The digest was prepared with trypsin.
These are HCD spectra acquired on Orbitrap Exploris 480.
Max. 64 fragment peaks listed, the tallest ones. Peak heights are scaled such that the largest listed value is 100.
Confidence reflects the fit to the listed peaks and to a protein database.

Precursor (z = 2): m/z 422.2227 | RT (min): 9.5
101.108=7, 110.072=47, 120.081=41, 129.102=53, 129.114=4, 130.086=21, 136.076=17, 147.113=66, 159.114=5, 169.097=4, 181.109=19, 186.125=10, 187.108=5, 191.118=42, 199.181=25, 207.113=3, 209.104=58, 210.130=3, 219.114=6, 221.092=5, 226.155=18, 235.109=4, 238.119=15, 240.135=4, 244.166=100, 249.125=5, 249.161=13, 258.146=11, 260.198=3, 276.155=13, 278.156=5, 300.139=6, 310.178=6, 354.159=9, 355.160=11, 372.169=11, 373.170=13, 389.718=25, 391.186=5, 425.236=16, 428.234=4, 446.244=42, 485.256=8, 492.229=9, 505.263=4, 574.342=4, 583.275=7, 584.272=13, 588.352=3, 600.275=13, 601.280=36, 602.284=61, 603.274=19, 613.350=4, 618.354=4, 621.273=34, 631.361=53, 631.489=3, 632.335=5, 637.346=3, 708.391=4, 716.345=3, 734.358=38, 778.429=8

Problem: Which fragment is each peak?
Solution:
ion	m/z
y1 +K	147.113
y2 +P	244.166
b2 +HA	209.104
b3 +Y	372.169
b4 +L	485.256
b5 +D	600.275
y1-18	129.102
y1-17	130.086
y2-18	226.155
b3-18	354.159
a2	181.109
Imm-K	101.108
Imm-H	110.072
Imm-Y	136.076

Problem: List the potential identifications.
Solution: HAYLDPK - 95%

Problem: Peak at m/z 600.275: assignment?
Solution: Ion b5 is the peak at m/z 600.275: the first 5 residues (HAYLD), charge 1+.